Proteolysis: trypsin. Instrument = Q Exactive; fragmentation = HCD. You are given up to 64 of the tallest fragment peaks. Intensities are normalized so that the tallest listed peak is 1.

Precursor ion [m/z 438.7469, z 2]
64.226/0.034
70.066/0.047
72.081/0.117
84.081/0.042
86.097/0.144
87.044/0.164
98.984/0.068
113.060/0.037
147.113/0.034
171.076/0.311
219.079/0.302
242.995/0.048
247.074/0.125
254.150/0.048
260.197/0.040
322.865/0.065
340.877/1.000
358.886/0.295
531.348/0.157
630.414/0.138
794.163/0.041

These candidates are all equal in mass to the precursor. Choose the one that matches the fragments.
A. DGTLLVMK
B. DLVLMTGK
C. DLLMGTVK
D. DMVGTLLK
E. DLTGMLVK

Answer: D (DMVGTLLK). Matched ions (b and y): 1 for A, 1 for B, 1 for C, 5 for D and 1 for E.

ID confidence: 0.98
Annotated peaks:
  72.081 imm(V)
  84.081 imm(K-NH3)
  86.097 imm(L/I)
  147.113 y1
  219.079 a2
  247.074 b2
  260.197 y2
  531.348 y5
  630.414 y6